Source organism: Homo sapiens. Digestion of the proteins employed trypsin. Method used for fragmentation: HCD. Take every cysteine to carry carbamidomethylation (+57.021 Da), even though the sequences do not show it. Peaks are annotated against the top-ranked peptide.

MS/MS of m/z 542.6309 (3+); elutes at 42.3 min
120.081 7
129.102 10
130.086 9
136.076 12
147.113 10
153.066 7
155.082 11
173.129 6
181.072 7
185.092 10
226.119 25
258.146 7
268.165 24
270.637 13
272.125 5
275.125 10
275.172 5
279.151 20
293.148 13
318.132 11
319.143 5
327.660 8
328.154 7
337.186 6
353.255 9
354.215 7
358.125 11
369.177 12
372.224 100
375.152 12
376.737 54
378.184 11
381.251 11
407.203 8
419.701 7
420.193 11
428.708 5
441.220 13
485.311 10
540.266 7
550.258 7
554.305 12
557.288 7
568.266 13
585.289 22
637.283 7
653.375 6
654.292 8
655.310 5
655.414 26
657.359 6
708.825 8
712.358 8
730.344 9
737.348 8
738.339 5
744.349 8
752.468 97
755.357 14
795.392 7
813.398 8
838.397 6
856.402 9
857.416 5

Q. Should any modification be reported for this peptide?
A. Yes, as follows: carbamylation on the N-terminus.

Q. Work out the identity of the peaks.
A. y3 (372.224), y7 (752.468), y7^2 (376.737), y6 (655.414), internal-PQ (226.119), internal-GPI (268.165), b5 (585.289), b7-H2O (755.357), b5^2 (293.148), b3 (375.152), b7-H2O^2 (378.184), internal-GP (155.082), b2 (318.132), internal-PGII (381.251), y4 (485.311), y1 (147.113), y1-H2O (129.102), b8-H2O (856.402), y1-NH3 (130.086), b6-H2O^2 (327.660), b1 (181.072), y2-NH3 (258.146), y3-H2O (354.215), b8-H2O^2 (428.708), y2 (275.172)

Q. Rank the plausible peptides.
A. (carb)-HHGPISTTPGIIPQK (almost certain, 99%)

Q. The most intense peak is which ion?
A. mz=372.224; ion=y3; description=the last 3 residues (PQK), charge 1+

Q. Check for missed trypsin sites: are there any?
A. It has none.

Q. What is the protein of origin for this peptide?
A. Cyclin-T2 (CCNT2, O60583), residues 419 to 433.

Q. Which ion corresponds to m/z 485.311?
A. The ion y4 gives the peak at m/z 485.311; it corresponds to the last 4 residues (IPQK), charge 1+.